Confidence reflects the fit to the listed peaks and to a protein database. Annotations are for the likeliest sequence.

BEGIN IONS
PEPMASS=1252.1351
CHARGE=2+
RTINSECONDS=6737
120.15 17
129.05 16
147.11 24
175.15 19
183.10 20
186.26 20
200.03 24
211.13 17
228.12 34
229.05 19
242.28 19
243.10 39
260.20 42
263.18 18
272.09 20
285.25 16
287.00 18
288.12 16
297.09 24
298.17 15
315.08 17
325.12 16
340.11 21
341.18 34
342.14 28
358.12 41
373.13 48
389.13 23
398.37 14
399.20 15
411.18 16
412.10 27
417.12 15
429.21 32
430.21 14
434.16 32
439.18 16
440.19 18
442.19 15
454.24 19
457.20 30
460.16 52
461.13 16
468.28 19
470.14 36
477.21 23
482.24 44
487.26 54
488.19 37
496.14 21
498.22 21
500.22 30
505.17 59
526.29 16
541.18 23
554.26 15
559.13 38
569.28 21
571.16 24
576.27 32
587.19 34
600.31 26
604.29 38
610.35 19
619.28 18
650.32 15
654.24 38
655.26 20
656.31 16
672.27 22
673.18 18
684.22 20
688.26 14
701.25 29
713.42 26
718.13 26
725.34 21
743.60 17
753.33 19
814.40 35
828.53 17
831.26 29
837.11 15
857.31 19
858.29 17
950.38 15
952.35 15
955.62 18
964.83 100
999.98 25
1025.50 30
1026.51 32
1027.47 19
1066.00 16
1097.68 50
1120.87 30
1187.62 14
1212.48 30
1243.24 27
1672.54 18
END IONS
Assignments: 129.05 (y1-H2O), 147.11 (y1), 243.10 (y2-NH3), 260.20 (y2), 263.18 (b2), 373.13 (y3), 417.12 (b4-NH3), 434.16 (b4), 477.21 (a5), 487.26 (y4), 505.17 (b5), 576.27 (a6), 587.19 (b6-NH3), 600.31 (y5), 604.29 (b6), 701.25 (b7-NH3), 713.42 (y6), 814.40 (b8-NH3), 828.53 (y7), 831.26 (b8), 837.11 (y14++), 999.98 (y17++ or b18-H2O++), 1066.00 (b19++), 1097.68 (y9), 1243.24 (parent-H2O++)
Likeliest peptide: FDGNAVNIC[Carbamidomethyl]ANDDLRDILNLLK - very strong
Chemical formula: C107H175N31O36S | Monoisotopic mass: 2502.2537 Da | Precursor mass error: +0.8 ppm | Explained intensity: 31% | Cleavages seen: 13 of 21 | Protein match: Uncharacterized protein (SPN3US_0228, G5DEX1) | Neutral mass: 2502.256 Da

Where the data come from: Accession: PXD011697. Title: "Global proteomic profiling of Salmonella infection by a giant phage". Sampled organism(s): Salmonella phage SPN3US. Conditions of this sample: material: cells; medium: M9CA medium with glucose. Peptides were generated by digestion with trypsin. Instrument = Orbitrap Fusion Lumos. Fragment m/z values are accurate only to about 0.5.